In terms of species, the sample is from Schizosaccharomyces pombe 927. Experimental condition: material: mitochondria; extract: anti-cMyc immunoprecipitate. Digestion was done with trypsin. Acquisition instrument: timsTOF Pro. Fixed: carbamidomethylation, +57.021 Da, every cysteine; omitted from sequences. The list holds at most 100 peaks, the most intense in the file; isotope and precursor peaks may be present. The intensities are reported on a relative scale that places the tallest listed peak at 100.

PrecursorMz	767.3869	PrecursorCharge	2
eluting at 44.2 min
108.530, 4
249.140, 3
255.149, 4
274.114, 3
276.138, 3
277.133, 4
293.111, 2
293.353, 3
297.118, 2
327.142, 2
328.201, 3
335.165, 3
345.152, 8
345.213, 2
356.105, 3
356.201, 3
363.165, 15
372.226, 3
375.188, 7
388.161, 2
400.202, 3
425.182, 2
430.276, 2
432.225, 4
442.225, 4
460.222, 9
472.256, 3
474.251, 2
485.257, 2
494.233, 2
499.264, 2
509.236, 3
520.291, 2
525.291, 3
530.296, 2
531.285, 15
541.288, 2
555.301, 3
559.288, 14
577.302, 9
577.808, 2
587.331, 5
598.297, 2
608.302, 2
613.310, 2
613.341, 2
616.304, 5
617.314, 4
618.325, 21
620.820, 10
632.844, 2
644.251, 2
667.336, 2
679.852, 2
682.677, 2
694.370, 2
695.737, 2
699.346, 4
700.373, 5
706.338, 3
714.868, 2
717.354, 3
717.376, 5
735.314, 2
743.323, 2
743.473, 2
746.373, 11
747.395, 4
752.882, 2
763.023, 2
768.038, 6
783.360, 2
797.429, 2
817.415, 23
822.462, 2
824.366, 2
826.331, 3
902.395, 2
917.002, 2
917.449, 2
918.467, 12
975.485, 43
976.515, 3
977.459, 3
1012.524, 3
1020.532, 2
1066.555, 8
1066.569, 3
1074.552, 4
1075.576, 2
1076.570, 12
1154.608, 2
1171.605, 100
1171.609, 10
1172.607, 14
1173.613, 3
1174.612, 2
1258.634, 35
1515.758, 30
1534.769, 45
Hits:
- FGASPVGTAQSRPTAS [high]
Mods: none
Chemical formula: C65H104N20O23
Theoretical neutral mass: 1532.7583 Da
Precursor mass error: +0.6 ppm
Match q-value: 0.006
Source protein: Tetra-spanning protein 1 (tts1, Q9Y7Z5)
Species: Schizosaccharomyces pombe
Specificity: one end was not made by the enzyme
Residues the ladder does not order: F1-A3, P13-A15
Annotated peaks: 1171.605 -> y12; 975.485 -> y10; 1258.634 -> y13; 817.415 -> y8; 618.325 -> y6; 531.285 -> y5; 363.165 -> b4; 559.288 -> b6; 1172.607 -> y12 isotope; 918.467 -> y9; 746.373 -> y7; 620.820 -> y13-H2O++; 577.302 -> y12-H2O++; 460.222 -> b5; 345.152 -> b4-H2O; 375.188 -> y4; 616.304 -> b7; 699.346 -> b8-H2O; 1074.552 -> y11; 432.225 -> a5; 1173.613 -> y12 2nd isotope; 276.138 -> b3; 717.354 -> b8; 400.202 -> y8-H2O++; 577.808 -> y12-H2O++ isotope; 1174.612 -> y12 3rd isotope; 714.868 -> b15++; 598.297 -> b7-H2O